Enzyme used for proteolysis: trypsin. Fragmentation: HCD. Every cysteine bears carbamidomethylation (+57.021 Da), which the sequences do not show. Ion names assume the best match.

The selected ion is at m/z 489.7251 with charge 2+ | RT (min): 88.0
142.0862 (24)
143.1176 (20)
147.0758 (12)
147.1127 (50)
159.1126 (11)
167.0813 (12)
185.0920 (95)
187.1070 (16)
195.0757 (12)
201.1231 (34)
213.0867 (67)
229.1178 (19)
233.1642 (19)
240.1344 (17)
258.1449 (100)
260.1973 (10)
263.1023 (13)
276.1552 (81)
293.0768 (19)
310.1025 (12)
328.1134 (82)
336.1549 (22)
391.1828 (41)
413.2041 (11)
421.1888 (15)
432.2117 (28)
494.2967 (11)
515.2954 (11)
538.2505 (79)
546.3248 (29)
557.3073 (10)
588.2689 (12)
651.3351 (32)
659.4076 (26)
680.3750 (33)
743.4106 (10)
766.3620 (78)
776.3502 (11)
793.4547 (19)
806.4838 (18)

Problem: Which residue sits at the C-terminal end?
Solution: K, that is, lysine.

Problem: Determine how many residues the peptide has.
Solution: A total of 8 residues.

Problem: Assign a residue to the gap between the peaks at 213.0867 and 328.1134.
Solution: The difference is 115.0267, which corresponds to aspartate (D), residue mass 115.0269.

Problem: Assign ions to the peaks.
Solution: 147.1127 = y1; 276.1552 = y2; 391.1828 = y3; 538.2505 = y4; 651.3351 = y5; 766.3620 = y6; 432.2117 = y7²⁺; 213.0867 = b2; 328.1134 = b3; 588.2689 = b5; 258.1449 = y2-H2O; 195.0757 = b2-H2O; 310.1025 = b3-H2O; 185.0920 = a2; 201.1231 = int(DI-CO); 229.1178 = int(DI); 263.1023 = int(FD)

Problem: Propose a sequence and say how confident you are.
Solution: DPDIFDEK
Confidence: 0.99